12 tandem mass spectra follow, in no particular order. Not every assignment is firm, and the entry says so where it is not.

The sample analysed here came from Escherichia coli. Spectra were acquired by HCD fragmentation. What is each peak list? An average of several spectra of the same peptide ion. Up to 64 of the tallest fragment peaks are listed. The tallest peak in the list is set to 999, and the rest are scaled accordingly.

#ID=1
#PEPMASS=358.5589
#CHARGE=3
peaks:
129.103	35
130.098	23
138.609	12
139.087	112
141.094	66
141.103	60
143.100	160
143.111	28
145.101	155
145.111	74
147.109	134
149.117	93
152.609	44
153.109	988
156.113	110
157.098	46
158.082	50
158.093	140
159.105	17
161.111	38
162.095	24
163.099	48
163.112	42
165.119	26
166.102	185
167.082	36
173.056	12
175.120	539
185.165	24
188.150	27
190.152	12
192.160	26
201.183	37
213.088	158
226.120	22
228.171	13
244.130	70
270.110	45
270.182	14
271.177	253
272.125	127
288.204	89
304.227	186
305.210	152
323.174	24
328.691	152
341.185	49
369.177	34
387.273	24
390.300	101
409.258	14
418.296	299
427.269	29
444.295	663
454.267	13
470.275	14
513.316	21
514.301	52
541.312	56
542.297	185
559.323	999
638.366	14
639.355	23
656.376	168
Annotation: 175.120 [y1] | 288.204 [y2] | 387.273 [y3] | 444.295 [y4] | 559.323 [y5] | 656.376 [y6] | 328.691 [y6 2+] | 418.296 [b1] | 158.093 [y1-NH3] | 271.177 [y2-NH3] | 427.269 [y4-NH3] | 542.297 [y5-NH3] | 639.355 [y6-NH3] | 390.300 [a1] | 129.103 [internal GV-CO] | 157.098 [internal GV] | 173.056 [internal N[+0.9840]G] | 213.088 [internal PN[+0.9840]] | 270.110 [internal PN[+0.9840]G] | 270.182 [internal GVL] | 272.125 [internal N[+0.9840]GV] | 369.177 [internal PN[+0.9840]GV] | 305.210 [tag ion]
Candidate: [+304.2054]-LPN[+0.9840]GVLR
Match probability: 0.99
Close rivals: -
Mods: an iTRAQ 8-plex tag on the N-terminus and deamidation on N3
Explained intensity: 57%
Backbone bonds with an ion: 6 of 6
Residues whose order the peaks leave open: none

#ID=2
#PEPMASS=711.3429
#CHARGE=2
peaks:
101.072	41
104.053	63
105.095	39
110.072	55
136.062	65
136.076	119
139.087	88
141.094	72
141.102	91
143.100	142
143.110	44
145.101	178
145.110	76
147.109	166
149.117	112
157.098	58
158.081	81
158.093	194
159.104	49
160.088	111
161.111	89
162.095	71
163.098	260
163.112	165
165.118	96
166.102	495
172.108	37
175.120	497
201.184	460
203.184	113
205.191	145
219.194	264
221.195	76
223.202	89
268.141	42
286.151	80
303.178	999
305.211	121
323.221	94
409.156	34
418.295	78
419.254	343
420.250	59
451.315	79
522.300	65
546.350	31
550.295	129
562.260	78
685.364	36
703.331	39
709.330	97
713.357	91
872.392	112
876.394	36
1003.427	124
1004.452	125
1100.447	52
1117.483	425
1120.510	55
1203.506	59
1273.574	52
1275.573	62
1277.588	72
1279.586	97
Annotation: 175.120 [y1] | 303.178 [y3] | 562.260 [y6] | 709.330 [y7] | 872.392 [y8] | 1003.427 [y9] | 419.254 [b1] | 550.295 [b2] | 713.357 [b3] | 158.093 [y1-NH3] | 286.151 [y3-NH3] | 522.300 [a2] | 685.364 [a3] | 104.053 [imm M] | 136.076 [imm Y] | 305.211 [tag ion] | 420.250 [b1 13C]
Candidate: [+304.2054]-NMYFSGDGAR
Match probability: 0.99
Close rivals: -
Mods: an iTRAQ 8-plex tag on the N-terminus
Explained intensity: 38%
Backbone bonds with an ion: 6 of 9
Residues whose order the peaks leave open: S5-D7, G8-A9

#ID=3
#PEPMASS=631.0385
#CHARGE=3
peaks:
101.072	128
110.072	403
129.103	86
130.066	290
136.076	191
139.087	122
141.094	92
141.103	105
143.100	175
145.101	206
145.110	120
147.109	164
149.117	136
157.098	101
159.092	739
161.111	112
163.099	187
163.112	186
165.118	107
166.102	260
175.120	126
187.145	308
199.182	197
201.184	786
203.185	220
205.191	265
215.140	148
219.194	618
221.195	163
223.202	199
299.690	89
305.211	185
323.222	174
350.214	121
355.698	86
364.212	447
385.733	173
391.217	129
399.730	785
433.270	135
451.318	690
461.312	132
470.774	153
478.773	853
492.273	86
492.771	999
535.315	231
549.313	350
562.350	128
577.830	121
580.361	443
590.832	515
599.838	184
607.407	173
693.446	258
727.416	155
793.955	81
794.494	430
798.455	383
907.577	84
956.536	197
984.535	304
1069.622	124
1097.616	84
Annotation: 451.318 [y1] | 580.361 [y2] | 693.446 [y3] | 794.494 [y4] | 907.577 [y5] | 461.312 [b1] | 299.690 [b2 2+] | 727.416 [b3] | 364.212 [b3 2+] | 798.455 [b4] | 399.730 [b4 2+] | 984.535 [b5] | 492.771 [b5 2+] | 1097.616 [b6] | 549.313 [b6 2+] | 599.838 [b7 2+] | 562.350 [y2-H2O] | 355.698 [b3-NH3 2+] | 391.217 [b4-NH3 2+] | 590.832 [b7-H2O 2+] | 956.536 [a5] | 1069.622 [a6] | 187.145 [internal IT-CO] | 215.140 [internal IT] | 110.072 [imm H] | 159.092 [imm W] | 305.211 [tag ion]
Candidate: [+304.2054]-RHEAWITLEK[+304.2054]
Match probability: 0.99
Close rivals: -
Mods: an iTRAQ 8-plex tag on the N-terminus and an iTRAQ 8-plex tag on K10
Explained intensity: 53%
Backbone bonds with an ion: 9 of 9
Residues whose order the peaks leave open: none

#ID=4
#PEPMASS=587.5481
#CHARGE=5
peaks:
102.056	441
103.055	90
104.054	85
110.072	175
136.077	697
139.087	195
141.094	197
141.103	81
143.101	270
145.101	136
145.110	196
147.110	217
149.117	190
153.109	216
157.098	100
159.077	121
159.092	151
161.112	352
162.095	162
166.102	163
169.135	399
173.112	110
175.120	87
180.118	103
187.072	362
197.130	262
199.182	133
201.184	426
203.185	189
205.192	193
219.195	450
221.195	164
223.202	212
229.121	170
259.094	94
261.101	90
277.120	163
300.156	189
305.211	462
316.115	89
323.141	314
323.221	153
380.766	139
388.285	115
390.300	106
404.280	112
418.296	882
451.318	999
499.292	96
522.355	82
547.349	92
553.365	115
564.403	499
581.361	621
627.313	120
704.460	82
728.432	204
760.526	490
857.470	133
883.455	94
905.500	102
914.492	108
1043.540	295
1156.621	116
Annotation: 451.318 [y1] | 564.403 [y2] | 760.526 [y4] | 380.766 [y4 2+] | 704.460 [y7 2+] | 418.296 [b1] | 581.361 [b2] | 728.432 [b3] | 857.470 [b4] | 914.492 [b5] | 1043.540 [b6] | 1156.621 [b7] | 390.300 [a1] | 553.365 [a2] | 300.156 [internal GEL] | 316.115 [internal EGE] | 102.056 [imm E] | 136.077 [imm Y] | 305.211 [tag ion]
Candidate: [+304.2054]-LYFEGELIDAATNK[+304.2054]PVIK[+304.2054]
Match probability: 0.99
Close rivals: -
Mods: an iTRAQ 8-plex tag on the N-terminus, an iTRAQ 8-plex tag on K14 and an iTRAQ 8-plex tag on K18
Explained intensity: 46%
Backbone bonds with an ion: 11 of 17
Residues whose order the peaks leave open: I8-A11, T12-K14, P15-V16

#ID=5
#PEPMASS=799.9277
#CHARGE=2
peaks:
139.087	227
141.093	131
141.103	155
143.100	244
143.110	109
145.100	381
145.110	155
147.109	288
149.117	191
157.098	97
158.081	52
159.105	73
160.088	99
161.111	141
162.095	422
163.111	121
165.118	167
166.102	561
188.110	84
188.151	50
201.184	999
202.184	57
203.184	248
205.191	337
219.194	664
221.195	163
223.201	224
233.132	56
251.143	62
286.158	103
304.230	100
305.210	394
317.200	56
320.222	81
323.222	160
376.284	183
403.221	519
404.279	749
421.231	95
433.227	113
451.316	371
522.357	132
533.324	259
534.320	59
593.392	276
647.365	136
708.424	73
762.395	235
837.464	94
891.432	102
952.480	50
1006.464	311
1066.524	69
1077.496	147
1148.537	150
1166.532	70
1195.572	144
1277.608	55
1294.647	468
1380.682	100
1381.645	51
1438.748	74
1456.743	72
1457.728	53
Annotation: 451.316 [y1] | 522.357 [y2] | 593.392 [y3] | 708.424 [y4] | 837.464 [y5] | 952.480 [y6] | 1066.524 [y7] | 1195.572 [y8] | 404.279 [b1] | 533.324 [b2] | 647.365 [b3] | 762.395 [b4] | 891.432 [b5] | 1006.464 [b6] | 1077.496 [b7] | 1148.537 [b8] | 376.284 [a1] | 305.210 [tag ion] | 534.320 [b2 13C]
Candidate: [+304.2054]-VENDEDAAK[+304.2054]
Match probability: 0.99
Close rivals: -
Mods: an iTRAQ 8-plex tag on the N-terminus and an iTRAQ 8-plex tag on K9
Explained intensity: 31%
Backbone bonds with an ion: 8 of 8
Residues whose order the peaks leave open: none

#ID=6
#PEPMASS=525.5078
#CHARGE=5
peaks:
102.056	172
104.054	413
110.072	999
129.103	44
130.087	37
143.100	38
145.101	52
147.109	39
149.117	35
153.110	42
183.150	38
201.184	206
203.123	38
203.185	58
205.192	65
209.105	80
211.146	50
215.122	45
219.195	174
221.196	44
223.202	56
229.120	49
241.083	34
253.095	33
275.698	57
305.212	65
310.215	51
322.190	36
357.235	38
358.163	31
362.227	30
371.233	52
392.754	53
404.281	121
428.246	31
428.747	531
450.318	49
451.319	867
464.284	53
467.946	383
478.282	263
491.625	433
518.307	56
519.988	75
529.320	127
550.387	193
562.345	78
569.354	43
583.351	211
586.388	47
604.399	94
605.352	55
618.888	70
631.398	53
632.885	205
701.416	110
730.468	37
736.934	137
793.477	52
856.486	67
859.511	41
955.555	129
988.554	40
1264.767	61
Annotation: 451.319 [y1] | 550.387 [y2] | 275.698 [y2 2+] | 404.281 [b1] | 604.399 [b3] | 371.233 [b4 2+] | 856.486 [b5] | 428.747 [b5 2+] | 955.555 [b6] | 478.282 [b6 2+] | 583.351 [b8 2+] | 1264.767 [b9] | 632.885 [b9 2+] | 701.416 [b10 2+] | 467.946 [b10 3+] | 736.934 [b11 2+] | 491.625 [b11 3+] | 793.477 [b12 2+] | 529.320 [b12 3+] | 562.345 [b13 3+] | 605.352 [b14 3+] | 586.388 [b3-H2O] | 362.227 [b4-H2O 2+] | 183.150 [internal PL-CO] | 209.105 [internal HA] | 211.146 [internal PL] | 229.120 [internal VE] | 253.095 [internal HD] | 310.215 [internal VPL] | 322.190 [internal HAI] | 358.163 [internal VEE] | 518.307 [internal PLVHA] | 631.398 [internal PLVHAI] | 102.056 [imm E] | 104.054 [imm M] | 110.072 [imm H] | 305.212 [tag ion]
Candidate: [+304.2054]-VLSHDVPLVHAIVEEMVK[+304.2054]
Match probability: 0.99
Close rivals: -
Mods: an iTRAQ 8-plex tag on the N-terminus and an iTRAQ 8-plex tag on K18
Explained intensity: 81%
Backbone bonds with an ion: 14 of 17
Residues whose order the peaks leave open: L2-S3, P7-L8, E15-M16

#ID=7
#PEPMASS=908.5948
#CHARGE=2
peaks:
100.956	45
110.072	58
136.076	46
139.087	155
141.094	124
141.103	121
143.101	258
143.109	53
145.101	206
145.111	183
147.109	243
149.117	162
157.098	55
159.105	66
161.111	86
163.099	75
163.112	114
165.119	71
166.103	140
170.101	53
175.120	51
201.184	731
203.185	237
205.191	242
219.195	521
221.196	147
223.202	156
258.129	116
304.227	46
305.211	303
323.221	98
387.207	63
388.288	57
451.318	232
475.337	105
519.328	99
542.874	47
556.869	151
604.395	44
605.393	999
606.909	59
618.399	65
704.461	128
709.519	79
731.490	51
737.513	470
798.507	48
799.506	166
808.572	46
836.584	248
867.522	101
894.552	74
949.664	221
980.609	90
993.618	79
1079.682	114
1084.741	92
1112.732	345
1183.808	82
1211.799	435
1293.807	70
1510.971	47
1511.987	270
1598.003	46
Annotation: 451.318 [y1] | 605.393 [y3] | 704.461 [y4] | 867.522 [y5] | 980.609 [y6] | 1079.682 [y7] | 737.513 [b1] | 836.584 [b2] | 949.664 [b3] | 1112.732 [b4] | 556.869 [b4 2+] | 1211.799 [b5] | 709.519 [a1] | 1084.741 [a4] | 1183.808 [a5] | 136.076 [imm Y] | 305.211 [tag ion]
Candidate: [+304.2054]-K[+304.2054]VIYVPGK[+304.2054]
Match probability: 0.99
Close rivals: -
Mods: an iTRAQ 8-plex tag on the N-terminus, an iTRAQ 8-plex tag on K1 and an iTRAQ 8-plex tag on K8
Explained intensity: 41%
Backbone bonds with an ion: 6 of 7
Residues whose order the peaks leave open: P6-G7

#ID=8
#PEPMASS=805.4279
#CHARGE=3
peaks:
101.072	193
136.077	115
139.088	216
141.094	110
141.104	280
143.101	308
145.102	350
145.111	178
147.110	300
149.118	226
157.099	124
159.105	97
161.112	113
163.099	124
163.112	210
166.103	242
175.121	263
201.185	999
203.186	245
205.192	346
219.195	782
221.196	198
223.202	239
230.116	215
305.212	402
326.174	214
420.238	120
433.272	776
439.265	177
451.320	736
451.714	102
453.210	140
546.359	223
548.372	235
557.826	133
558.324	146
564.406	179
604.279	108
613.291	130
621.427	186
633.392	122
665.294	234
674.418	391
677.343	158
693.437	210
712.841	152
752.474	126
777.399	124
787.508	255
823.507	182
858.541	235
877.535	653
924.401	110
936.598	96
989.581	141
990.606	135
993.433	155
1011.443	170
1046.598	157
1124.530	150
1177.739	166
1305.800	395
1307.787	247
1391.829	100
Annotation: 451.320 [y1] | 564.406 [y2] | 693.437 [y3] | 877.535 [y5] | 439.265 [y5 2+] | 990.606 [y6] | 433.272 [b1] | 677.343 [b3] | 924.401 [b5] | 1011.443 [b6] | 1124.530 [b7] | 993.433 [b6-H2O] | 101.072 [imm Q] | 305.212 [tag ion]
Candidate: [+304.2054]-QDESC[+57.0215]SLTQALPSELK[+304.2054]
Match probability: 0.99
Close rivals: -
Mods: an iTRAQ 8-plex tag on the N-terminus, carbamidomethylation on C5 and an iTRAQ 8-plex tag on K16
Explained intensity: 27%
Backbone bonds with an ion: 10 of 15
Residues whose order the peaks leave open: D2-E3, S4-C5, T8-A10, P12-S13

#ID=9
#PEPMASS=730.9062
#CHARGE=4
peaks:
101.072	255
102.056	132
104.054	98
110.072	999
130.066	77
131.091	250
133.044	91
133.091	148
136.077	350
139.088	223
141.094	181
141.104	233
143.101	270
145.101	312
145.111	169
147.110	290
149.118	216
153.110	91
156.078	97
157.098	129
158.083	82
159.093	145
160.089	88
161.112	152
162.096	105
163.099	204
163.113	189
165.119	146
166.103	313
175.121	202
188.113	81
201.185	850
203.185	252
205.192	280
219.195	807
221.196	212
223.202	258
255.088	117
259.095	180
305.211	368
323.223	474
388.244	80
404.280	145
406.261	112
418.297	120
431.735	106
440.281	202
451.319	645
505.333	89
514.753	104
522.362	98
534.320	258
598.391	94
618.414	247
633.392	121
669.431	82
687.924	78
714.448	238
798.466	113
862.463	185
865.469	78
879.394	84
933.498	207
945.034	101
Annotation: 451.319 [y1] | 598.391 [y2] | 669.431 [y3] | 798.466 [y4] | 945.034 [y11 2+] | 406.261 [b1] | 534.320 [b2] | 633.392 [b3] | 862.463 [b5] | 933.498 [b6] | 101.072 [imm Q] | 102.056 [imm E] | 305.211 [tag ion]
Candidate: [+304.2054]-TQVNN[+0.9840]AVSVDEK[+304.2054]DIEAFK[+304.2054]
Match probability: 0.60
Close rivals: [+304.2054]-TQVN[+0.9840]NAVSVDEK[+304.2054]DIEAFK[+304.2054], 0.25
The peaks do not settle the modification site.

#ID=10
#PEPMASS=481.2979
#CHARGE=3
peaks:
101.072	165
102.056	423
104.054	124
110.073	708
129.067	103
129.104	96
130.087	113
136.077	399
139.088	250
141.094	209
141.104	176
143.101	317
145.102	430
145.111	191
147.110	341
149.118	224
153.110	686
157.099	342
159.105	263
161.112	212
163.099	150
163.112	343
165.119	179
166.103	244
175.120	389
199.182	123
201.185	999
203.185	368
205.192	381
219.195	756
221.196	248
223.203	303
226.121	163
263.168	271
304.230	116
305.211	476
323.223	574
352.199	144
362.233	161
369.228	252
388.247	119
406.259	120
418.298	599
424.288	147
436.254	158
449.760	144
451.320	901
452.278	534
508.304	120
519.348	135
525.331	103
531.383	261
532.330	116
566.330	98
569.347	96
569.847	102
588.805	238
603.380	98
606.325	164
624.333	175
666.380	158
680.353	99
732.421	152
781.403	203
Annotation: 175.120 [y1] | 369.228 [y3] | 525.331 [y4] | 263.168 [y4 2+] | 418.298 [b1] | 531.383 [b2] | 352.199 [y3-NH3] | 508.304 [y4-NH3] | 680.353 [y6-NH3] | 781.403 [y7-NH3] | 305.211 [tag ion]
Candidate: [+304.2054]-LLITGDRPPR
Match probability: 0.90
Close rivals: -
Mods: an iTRAQ 8-plex tag on the N-terminus
Explained intensity: 17%
Backbone bonds with an ion: 5 of 9
Residues whose order the peaks leave open: I3-D6

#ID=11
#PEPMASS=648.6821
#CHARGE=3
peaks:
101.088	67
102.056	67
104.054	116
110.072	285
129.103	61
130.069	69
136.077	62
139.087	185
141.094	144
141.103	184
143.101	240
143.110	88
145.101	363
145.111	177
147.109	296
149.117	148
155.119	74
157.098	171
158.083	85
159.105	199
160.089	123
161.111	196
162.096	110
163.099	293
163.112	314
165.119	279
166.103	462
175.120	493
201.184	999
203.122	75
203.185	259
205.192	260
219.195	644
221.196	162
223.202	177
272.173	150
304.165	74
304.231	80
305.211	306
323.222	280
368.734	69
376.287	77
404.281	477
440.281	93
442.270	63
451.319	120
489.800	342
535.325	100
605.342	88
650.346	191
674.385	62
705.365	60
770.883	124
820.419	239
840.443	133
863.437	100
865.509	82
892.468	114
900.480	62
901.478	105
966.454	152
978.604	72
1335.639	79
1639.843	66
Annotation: 175.120 [y1] | 304.165 [y2] | 368.734 [y3 2+] | 865.509 [y4] | 978.604 [y5] | 489.800 [y5 2+] | 705.365 [y9 2+] | 770.883 [y10 2+] | 404.281 [b1] | 535.325 [b2] | 650.346 [b3] | 966.454 [b6] | 376.287 [a1] | 102.056 [imm E] | 104.054 [imm M] | 305.211 [tag ion]
Candidate: [+304.2054]-VMDSNDLEK[+304.2054]ER
Match probability: 0.99
Close rivals: -
Mods: an iTRAQ 8-plex tag on the N-terminus and an iTRAQ 8-plex tag on K9
Explained intensity: 24%
Backbone bonds with an ion: 8 of 10
Residues whose order the peaks leave open: S4-D6

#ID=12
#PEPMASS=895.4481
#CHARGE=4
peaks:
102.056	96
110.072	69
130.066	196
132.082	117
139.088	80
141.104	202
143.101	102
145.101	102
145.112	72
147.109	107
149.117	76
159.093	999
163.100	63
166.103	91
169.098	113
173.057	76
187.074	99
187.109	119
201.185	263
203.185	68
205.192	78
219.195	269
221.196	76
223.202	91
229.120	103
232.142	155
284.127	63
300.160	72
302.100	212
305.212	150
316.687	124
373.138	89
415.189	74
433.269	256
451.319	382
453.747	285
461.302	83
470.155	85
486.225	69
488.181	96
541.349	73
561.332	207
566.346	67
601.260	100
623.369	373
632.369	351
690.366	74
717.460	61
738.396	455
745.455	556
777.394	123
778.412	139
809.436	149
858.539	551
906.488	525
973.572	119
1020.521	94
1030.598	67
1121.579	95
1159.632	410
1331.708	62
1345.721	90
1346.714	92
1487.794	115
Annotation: 451.319 [y1] | 566.346 [y2] | 623.369 [y3] | 738.396 [y4] | 809.436 [y5] | 906.488 [y6] | 453.747 [y6 2+] | 1020.521 [y7] | 1121.579 [y8] | 433.269 [b1] | 561.332 [b2] | 632.369 [b3] | 745.455 [b4] | 858.539 [b5] | 973.572 [b6] | 1159.632 [b8] | 1345.721 [b9] | 717.460 [a4] | 141.104 [internal PA-CO] | 169.098 [internal PA] | 173.057 [internal N[+0.9840]G] | 187.074 [internal GE] | 229.120 [internal IN[+0.9840]] | 284.127 [internal PAN[+0.9840]] | 300.160 [internal LDA] | 302.100 [internal N[+0.9840]GE] | 373.138 [internal N[+0.9840]GEA] | 415.189 [internal IN[+0.9840]GE] | 488.181 [internal N[+0.9840]GEW] | 102.056 [imm E] | 159.093 [imm W] | 305.212 [tag ion] | 1346.714 [b9 13C]
Candidate: [+304.2054]-QQALIN[+0.9840]GEWLDANN[+0.9840]GEAIDVTNPAN[+0.9840]GDK[+304.2054]
Match probability: 0.80
Close rivals: [+304.2054]-QQALIN[+0.9840]GEWLDAN[+0.9840]NGEAIDVTNPAN[+0.9840]GDK[+304.2054], 0.15
The peaks do not settle the modification site.